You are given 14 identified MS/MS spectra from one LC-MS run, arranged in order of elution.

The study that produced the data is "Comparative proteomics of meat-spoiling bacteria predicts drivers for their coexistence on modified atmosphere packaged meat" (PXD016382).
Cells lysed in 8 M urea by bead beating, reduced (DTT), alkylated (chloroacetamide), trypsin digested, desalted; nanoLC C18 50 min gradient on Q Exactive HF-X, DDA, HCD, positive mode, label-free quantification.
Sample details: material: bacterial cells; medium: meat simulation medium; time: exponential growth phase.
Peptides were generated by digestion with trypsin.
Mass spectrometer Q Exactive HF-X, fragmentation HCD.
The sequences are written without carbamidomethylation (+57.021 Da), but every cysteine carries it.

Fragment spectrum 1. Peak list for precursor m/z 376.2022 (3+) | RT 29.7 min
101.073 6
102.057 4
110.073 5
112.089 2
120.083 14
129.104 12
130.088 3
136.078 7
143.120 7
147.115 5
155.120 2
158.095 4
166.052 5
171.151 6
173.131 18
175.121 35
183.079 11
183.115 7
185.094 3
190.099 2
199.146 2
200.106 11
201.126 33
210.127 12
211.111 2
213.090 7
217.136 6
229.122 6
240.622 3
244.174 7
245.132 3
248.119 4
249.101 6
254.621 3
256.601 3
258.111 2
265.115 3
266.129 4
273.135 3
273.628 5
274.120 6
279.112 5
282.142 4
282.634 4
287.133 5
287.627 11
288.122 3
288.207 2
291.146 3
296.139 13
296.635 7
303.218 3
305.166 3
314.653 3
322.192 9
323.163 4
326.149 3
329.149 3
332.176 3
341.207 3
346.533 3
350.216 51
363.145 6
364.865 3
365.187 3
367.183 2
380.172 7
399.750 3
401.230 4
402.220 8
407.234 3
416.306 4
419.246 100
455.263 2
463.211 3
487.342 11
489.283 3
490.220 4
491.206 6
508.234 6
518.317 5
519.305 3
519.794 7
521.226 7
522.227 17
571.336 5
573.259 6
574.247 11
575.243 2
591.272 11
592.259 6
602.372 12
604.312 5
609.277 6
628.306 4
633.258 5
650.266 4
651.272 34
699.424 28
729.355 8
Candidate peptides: {"QHNQTVPFR": 0.99}
Peak assignments:
101.073 a1
110.073 H immonium
112.089 R-NH3 immonium
120.083 F immonium
158.095 y1-NH3
175.121 y1
210.127 y3^2
248.119 b2-H2O
249.101 b2-NH3
254.621 b4^2
266.129 b2
296.139 b5-H2O^2
296.635 b5-NH3^2
305.166 y2-NH3
322.192 y2
363.145 b3-NH3
380.172 b3
402.220 y3-NH3
419.246 y3
490.220 b4-H2O
491.206 b4-NH3
508.234 b4
518.317 y4
591.272 b5-H2O
592.259 b5-NH3
609.277 b5
Probable second peptide in the scan: AQEVPDAIRK, charge 3, m/z 376.22; its peaks: y1 147.115, b2 200.106, y2 303.218, b3 329.149, y3 416.306, y4 487.342, y5 602.372, y6 699.424

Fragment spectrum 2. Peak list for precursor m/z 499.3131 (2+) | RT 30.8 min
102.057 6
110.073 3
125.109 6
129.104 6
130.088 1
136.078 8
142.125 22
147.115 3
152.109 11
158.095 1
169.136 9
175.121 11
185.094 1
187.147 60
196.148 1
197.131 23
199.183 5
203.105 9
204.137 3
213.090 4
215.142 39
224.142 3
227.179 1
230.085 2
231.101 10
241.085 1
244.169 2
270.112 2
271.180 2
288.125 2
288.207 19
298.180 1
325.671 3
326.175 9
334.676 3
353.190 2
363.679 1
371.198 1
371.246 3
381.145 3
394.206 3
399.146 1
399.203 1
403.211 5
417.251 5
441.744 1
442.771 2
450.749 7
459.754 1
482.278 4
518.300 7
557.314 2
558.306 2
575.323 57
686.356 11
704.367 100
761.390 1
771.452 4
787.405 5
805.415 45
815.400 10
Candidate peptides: {"LLDKVNAPK": 0.90}
Peak assignments:
130.088 y1-NH3
147.115 y1
199.183 a2
227.179 b2
244.169 y2
298.180 y3-NH3
417.251 b8-H2O^2
442.771 y8^2

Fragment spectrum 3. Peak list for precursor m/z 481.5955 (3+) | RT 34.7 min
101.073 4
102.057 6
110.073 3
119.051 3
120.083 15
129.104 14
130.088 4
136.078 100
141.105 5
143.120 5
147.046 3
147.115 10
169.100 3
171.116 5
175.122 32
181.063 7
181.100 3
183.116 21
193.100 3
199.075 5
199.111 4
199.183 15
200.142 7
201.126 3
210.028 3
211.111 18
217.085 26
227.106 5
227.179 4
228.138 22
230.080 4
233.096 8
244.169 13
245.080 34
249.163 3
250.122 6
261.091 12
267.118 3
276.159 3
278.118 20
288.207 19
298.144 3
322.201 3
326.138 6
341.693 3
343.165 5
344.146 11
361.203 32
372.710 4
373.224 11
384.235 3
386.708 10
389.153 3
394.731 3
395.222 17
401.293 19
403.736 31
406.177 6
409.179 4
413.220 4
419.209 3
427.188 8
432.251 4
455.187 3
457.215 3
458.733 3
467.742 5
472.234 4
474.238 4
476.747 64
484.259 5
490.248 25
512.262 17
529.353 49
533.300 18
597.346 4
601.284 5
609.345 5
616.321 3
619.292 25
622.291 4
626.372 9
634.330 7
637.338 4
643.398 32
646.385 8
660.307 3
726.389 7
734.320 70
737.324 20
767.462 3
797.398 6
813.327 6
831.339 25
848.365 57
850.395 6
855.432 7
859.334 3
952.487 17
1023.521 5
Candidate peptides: {"KSPTYGYITSTPK": 0.90}
Peak assignments:
129.104 y1-H2O
130.088 y1-NH3
136.078 Y immonium
147.115 y1
199.111 b2-NH3
244.169 y2
432.251 y4
533.300 y5
616.321 b6-H2O
634.330 b6
646.385 y6
797.398 b7

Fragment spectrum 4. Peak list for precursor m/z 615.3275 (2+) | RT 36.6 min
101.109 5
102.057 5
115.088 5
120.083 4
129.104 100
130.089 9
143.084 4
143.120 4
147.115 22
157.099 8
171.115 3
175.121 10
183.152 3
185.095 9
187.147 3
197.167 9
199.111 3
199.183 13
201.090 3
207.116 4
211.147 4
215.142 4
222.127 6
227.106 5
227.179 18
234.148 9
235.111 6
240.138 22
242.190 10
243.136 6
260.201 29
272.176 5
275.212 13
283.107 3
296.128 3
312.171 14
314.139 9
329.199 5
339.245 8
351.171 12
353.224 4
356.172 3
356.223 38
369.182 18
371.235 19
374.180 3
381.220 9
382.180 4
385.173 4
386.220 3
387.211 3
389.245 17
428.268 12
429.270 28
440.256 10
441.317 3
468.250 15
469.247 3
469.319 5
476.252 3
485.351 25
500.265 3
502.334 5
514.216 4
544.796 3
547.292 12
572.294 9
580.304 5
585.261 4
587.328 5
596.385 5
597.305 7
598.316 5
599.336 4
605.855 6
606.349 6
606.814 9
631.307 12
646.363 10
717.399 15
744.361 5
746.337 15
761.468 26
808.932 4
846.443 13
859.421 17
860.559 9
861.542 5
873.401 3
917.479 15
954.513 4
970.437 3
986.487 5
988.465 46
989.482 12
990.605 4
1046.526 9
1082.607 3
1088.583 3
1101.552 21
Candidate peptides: {"KIELDMNNPR": 0.99}
Peak assignments:
101.109 a1
102.057 E immonium
175.121 y1
242.190 b2
272.176 y2
353.224 b3-H2O
356.223 IEL internal
371.235 b3
386.220 y3
500.265 y4
606.814 parent-NH3^2
631.307 y5
746.337 y6
859.421 y7
988.465 y8
1101.552 y9
Probable second peptide in the scan: SPEAEAVAEATR, charge 2, m/z 615.81; its peaks: b2 185.095, b3 314.139, y4 476.252, y5 547.292, b6 585.261, y6 646.363, y7 717.399, y8 846.443, y9 917.479, y10 1046.526

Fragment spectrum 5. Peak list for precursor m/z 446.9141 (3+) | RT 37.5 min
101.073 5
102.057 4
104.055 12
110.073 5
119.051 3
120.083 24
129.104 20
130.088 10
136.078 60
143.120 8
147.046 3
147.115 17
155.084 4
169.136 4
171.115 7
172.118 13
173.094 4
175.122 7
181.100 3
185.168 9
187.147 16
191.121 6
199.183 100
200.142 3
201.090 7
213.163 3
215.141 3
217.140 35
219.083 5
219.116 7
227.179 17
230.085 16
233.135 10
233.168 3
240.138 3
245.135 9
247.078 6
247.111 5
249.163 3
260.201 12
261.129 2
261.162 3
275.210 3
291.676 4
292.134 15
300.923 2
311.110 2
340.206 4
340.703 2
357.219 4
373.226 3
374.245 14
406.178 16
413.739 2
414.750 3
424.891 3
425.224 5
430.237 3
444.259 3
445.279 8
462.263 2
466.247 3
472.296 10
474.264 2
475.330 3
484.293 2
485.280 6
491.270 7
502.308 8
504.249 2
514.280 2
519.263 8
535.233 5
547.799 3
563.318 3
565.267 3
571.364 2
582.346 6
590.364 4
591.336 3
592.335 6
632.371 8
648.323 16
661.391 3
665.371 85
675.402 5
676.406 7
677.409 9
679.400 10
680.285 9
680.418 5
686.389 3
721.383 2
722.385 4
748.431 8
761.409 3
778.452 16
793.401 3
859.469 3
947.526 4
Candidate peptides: {"MLFAQSADTVKK": 0.99}
Peak assignments:
101.073 Q immonium
104.055 M immonium
120.083 F immonium
129.104 y1-H2O
130.088 y1-NH3
147.115 y1
217.140 a2
245.135 b2
275.210 y2
430.237 y8-NH3^2
474.264 y9^2
475.330 y4
547.799 y10^2
590.364 y5
661.391 y6
748.431 y7
859.469 y8-NH3
947.526 y9

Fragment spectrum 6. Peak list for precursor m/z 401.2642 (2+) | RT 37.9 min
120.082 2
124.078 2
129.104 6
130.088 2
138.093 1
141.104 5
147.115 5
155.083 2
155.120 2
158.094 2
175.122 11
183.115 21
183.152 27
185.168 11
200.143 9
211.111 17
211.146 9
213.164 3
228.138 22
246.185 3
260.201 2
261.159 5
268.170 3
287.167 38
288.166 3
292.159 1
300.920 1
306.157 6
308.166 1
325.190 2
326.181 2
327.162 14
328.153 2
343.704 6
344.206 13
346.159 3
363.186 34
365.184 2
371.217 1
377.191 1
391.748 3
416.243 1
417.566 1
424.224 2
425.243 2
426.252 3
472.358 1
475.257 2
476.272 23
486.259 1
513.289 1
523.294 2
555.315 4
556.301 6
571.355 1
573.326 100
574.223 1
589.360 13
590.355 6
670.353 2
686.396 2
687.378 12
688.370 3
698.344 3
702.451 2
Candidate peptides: {"VILTEVK": 0.90}
Peak assignments:
129.104 y1-H2O
130.088 y1-NH3
147.115 y1
185.168 a2
213.164 b2
246.185 y2
571.355 y5-H2O
589.360 y5
702.451 y6

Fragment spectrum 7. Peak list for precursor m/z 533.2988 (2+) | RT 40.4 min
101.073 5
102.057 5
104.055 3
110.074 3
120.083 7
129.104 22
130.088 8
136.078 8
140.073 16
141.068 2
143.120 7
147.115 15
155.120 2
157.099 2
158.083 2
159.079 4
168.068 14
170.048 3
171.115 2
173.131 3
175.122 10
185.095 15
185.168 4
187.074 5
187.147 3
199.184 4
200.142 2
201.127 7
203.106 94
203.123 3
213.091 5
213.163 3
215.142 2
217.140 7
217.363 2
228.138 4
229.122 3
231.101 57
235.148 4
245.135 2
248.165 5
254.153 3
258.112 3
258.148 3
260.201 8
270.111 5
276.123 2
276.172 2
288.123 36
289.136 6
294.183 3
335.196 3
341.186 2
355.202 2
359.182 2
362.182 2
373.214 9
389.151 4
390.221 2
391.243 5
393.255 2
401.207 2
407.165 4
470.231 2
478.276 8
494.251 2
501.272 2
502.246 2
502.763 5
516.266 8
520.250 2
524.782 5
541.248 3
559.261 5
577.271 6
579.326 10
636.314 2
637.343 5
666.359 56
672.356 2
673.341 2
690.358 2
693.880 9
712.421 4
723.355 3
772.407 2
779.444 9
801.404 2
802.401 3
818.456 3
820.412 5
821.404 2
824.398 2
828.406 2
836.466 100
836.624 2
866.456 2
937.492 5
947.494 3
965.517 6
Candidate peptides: {"KAQVMDVFK": 0.90}
Peak assignments:
101.073 Q immonium
104.055 M immonium
120.083 F immonium
129.104 y1-H2O
130.088 y1-NH3
147.115 y1
200.142 b2
276.172 y2-H2O
294.183 y2
393.255 y3
524.782 parent-NH3^2
673.341 b6
772.407 b7
866.456 y7
937.492 y8
Probable second peptide in the scan: TEGISTSMIK, charge 2, m/z 533.79; its peaks: b2 231.101, y2 260.201, b3 288.123, y3 391.243, b4 401.207, y4 478.276, y5 579.326, y6 666.359, y7 779.444, y8 836.466

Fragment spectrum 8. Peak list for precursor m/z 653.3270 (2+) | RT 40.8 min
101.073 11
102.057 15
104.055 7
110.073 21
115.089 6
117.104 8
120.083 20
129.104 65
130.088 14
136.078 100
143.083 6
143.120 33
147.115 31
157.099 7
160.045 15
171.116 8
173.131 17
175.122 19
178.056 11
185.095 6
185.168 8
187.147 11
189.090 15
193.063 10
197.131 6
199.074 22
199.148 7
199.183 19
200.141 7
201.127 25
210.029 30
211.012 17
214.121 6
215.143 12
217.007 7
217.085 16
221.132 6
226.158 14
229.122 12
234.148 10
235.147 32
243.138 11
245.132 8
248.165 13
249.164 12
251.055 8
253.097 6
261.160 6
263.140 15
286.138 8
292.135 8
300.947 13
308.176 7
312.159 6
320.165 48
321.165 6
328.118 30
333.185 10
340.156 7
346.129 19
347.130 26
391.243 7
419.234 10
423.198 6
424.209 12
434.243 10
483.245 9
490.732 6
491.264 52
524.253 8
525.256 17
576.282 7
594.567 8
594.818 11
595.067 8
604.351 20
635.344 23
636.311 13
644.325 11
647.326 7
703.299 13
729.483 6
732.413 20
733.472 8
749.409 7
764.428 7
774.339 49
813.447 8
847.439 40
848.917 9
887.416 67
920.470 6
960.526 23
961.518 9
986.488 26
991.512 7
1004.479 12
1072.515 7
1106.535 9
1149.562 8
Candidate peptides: {"DTELDQLGTASR": 0.99}
Peak assignments:
101.073 Q immonium
102.057 E immonium
175.122 y1
189.090 a2
199.074 b2-H2O
217.085 b2
328.118 b3-H2O
346.129 b3
434.243 y4
491.264 y5
604.351 y6
644.325 parent-H2O^2
732.413 y7
847.439 y8
960.526 y9

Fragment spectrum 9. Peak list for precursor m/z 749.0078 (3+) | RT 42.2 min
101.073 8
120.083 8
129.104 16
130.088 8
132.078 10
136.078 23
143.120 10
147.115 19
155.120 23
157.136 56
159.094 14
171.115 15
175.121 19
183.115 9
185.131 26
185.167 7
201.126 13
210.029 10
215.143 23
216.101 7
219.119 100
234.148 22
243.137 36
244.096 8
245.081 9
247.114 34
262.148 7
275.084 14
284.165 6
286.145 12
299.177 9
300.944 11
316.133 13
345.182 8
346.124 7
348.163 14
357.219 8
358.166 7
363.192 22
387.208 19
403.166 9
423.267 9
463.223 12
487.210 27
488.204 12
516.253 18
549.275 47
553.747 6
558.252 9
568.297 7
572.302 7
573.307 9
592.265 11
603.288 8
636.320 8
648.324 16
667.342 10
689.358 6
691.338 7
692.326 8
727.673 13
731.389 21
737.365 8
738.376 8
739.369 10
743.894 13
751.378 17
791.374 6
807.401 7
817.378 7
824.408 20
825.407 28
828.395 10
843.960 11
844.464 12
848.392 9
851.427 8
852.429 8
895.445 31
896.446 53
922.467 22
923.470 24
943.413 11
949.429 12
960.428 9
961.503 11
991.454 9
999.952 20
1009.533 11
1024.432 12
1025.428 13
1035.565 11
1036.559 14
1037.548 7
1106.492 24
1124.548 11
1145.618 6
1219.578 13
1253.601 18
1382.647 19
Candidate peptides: {"M(+15.99)VTSDNAQYIYDHVESNDK": 0.99}
Peak assignments:
101.073 Q immonium
129.104 y1-H2O
130.088 y1-NH3
136.078 Y immonium
147.115 y1
183.115 b2-CH4SO
219.119 a2
247.114 b2
284.165 b3-CH4SO
348.163 b3
463.223 y4
553.747 y9^2
592.265 y5
691.338 y6
727.673 parent-CH4SO^3
791.374 y13^2
828.395 y7
848.392 y14^2
949.429 y16^2
999.952 y17^2
1106.492 y9
1219.578 y10
1382.647 y11
Probable second peptide in the scan: IEEDIASTTAAMSR, charge 2, m/z 747.87; its peaks: y1 175.121, b2 243.137, b4 487.210, y6 636.320, y8 824.408, y9 895.445

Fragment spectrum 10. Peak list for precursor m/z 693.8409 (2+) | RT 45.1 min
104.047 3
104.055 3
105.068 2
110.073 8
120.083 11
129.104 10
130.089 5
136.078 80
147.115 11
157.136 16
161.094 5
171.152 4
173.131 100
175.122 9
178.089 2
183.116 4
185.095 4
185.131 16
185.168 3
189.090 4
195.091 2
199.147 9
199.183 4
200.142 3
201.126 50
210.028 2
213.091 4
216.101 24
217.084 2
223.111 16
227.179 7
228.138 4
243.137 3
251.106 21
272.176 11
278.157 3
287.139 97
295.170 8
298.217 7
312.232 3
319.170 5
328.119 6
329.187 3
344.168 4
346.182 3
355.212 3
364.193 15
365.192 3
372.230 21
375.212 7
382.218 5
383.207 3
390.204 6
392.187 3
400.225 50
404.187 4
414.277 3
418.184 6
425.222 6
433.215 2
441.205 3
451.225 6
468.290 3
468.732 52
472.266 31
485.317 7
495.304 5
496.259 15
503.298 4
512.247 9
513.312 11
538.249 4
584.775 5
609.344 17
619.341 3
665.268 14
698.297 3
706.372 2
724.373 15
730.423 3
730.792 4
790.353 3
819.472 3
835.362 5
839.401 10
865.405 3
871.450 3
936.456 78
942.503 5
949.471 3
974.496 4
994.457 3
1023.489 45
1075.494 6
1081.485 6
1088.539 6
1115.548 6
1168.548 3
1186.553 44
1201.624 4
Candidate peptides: {"SIYSPDDIASYR": 0.99}
Peak assignments:
136.078 Y immonium
157.136 IA-CO internal
173.131 a2
175.122 y1
183.116 b2-H2O
185.095 SP internal
185.131 IA internal
201.126 b2
213.091 PD internal
223.111 YS-CO internal
251.106 YS internal
328.119 PDD internal
346.182 b3-H2O
364.193 b3
425.222 y3
433.215 b4-H2O
441.205 PDDI internal
451.225 b4
468.732 y8^2
496.259 y4
512.247 y9^2
584.775 y10-H2O^2
609.344 y5
724.373 y6
839.401 y7
936.456 y8
1023.489 y9
1168.548 y10-H2O
1186.553 y10
Probable second peptide in the scan: TSGHWEHYSEDMFPPMK, charge 3, m/z 693.64; its peaks: y1 147.115, b2 189.090, y2 278.157, y3 375.212, y4 472.266, b6 698.297, b7 835.362, y7 865.405, y8 994.457, y9 1081.485

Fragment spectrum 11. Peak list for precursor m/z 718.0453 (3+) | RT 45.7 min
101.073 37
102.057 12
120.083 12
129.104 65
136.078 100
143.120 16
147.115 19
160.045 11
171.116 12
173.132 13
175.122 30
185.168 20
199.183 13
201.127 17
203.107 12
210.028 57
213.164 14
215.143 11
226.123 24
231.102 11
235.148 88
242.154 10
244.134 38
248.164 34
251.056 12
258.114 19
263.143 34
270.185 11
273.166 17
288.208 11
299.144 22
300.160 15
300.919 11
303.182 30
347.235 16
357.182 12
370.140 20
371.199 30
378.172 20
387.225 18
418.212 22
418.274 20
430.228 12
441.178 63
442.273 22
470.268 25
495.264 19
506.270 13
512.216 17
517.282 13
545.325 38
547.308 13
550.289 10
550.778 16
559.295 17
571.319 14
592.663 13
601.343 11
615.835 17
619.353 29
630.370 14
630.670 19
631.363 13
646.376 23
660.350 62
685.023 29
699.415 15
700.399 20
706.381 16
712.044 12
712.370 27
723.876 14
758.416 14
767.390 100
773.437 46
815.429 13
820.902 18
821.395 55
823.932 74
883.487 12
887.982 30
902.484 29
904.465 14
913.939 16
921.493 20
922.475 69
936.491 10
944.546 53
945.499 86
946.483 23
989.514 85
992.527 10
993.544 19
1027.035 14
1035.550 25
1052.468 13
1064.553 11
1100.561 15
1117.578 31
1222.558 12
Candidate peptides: {"VYDKISSEIQSEIDQNRK": 0.99}
Peak assignments:
101.073 Q immonium
102.057 E immonium
129.104 y1-H2O
136.078 Y immonium
147.115 y1
173.132 IS-CO internal
201.127 IS internal
235.148 a2
242.154 IQ internal
244.134 DK internal
263.143 b2
273.166 y4^2
357.182 IDQ internal
371.199 EIQ internal
378.172 b3
387.225 y6^2
495.264 y8^2
506.270 b4
545.325 y4
550.289 y9-H2O^2
550.778 y9-NH3^2
559.295 y9^2
601.343 b5-H2O
615.835 y10^2
619.353 b5
630.670 y16^3
660.350 y5
685.023 y17^3
706.381 b6
712.044 parent-H2O^3
712.370 parent-NH3^3
723.876 y12^2
767.390 y13^2
773.437 y6
815.429 y14-NH3^2
823.932 y14^2
887.982 y15^2
902.484 y7
904.465 b8-H2O
922.475 b8
936.491 y16-H2O^2
945.499 y16^2
989.514 y8
1027.035 y17^2
1035.550 b9
1100.561 y9-NH3
1117.578 y9

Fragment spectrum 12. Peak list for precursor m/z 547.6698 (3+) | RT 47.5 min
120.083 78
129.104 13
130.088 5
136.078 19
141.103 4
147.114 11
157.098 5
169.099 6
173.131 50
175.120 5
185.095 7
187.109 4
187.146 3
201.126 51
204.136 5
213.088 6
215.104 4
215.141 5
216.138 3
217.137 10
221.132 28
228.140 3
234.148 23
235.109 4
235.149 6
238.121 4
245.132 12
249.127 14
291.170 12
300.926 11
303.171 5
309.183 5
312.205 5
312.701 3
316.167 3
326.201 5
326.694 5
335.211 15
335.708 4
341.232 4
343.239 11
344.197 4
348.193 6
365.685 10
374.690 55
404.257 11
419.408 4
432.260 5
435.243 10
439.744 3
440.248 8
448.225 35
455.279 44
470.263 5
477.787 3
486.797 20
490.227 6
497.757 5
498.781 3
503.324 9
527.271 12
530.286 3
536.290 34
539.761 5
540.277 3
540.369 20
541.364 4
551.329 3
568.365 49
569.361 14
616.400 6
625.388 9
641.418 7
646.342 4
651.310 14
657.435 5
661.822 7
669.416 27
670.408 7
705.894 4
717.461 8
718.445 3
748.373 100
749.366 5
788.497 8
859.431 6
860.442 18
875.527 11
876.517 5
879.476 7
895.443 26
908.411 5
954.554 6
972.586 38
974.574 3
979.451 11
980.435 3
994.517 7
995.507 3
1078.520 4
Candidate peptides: {"RALNITPSATLVISGK": 0.99}
Peak assignments:
129.104 y1-H2O
130.088 y1-NH3
147.114 y1
187.109 y2-NH3
204.136 y2
228.140 b4^2
291.170 y3
326.201 b6-H2O^2
326.694 b6-NH3^2
335.211 b6^2
341.232 b3
404.257 y4
455.279 b4
477.787 y10-H2O^2
486.797 y10^2
503.324 y5
540.369 a5
551.329 b5-NH3
568.365 b5
641.418 a6
669.416 b6
717.461 y7
788.497 y8
875.527 y9
972.586 y10
Probable second peptide in the scan: SLFPDTPYR, charge 2, m/z 548.28; its peaks: y1 175.120, b2 201.126, y3 435.243, y4 536.290, y6 748.373, y7 895.443

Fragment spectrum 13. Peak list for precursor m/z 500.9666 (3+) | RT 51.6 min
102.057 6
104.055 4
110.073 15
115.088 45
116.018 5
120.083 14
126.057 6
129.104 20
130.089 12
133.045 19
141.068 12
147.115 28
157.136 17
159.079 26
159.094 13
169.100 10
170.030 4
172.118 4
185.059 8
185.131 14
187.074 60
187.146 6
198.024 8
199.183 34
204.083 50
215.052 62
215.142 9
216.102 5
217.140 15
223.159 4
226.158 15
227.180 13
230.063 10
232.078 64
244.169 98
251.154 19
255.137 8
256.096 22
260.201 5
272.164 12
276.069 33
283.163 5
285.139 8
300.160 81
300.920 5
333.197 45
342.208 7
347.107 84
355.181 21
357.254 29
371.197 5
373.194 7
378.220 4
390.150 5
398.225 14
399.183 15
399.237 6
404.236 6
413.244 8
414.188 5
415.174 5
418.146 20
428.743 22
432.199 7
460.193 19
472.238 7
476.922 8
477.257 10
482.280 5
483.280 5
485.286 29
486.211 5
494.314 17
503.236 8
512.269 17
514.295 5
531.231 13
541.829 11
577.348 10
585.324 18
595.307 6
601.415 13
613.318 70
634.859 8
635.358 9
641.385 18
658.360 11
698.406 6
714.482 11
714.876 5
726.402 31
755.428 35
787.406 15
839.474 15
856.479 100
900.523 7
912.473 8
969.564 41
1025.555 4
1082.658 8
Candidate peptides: {"RIETTGELVELIK": 0.90}
Peak assignments:
102.057 E immonium
129.104 y1-H2O
130.089 y1-NH3
147.115 y1
187.146 y3^2
260.201 y2
399.237 b3
482.280 b4-H2O
658.360 b6
714.482 y6
787.406 b7

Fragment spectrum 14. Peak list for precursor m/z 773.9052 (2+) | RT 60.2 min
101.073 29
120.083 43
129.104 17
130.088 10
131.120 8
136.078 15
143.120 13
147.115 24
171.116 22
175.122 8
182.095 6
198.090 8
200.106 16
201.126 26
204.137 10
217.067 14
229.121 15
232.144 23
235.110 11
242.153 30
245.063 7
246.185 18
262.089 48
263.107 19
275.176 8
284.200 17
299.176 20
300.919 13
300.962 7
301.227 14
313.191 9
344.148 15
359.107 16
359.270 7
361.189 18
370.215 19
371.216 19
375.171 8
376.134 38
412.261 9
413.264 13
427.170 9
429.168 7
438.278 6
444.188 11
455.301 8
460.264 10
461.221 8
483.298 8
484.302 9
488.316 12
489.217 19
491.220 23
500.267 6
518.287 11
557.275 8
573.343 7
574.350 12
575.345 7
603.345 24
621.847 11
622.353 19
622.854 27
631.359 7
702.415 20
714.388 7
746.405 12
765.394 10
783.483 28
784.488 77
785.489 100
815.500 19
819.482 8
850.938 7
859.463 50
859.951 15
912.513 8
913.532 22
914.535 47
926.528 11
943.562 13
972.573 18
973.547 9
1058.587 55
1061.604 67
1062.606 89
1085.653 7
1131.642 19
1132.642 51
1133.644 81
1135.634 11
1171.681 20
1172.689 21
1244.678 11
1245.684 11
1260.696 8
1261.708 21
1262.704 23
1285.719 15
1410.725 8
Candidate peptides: {"M(+15.99)NNIDQLVDEIVK": 0.99}
Peak assignments:
101.073 Q immonium
129.104 y1-H2O
130.088 y1-NH3
147.115 y1
198.090 b2-CH4SO
245.063 b2-NH3
246.185 y2
262.089 b2
359.107 b3-NH3
359.270 y3
376.134 b3
488.316 y4
489.217 b4
603.345 y5
702.415 y6
765.394 parent-NH3^2
815.500 y7
926.528 y8-NH3
943.562 y8
1058.587 y9
1171.681 y10
1285.719 y11
Probable second peptide in the scan: NPYSIILLDEIEK, charge 2, m/z 773.94; its peaks: b3 375.171, y4 518.287, y6 746.405, y8 972.573, y10 1172.689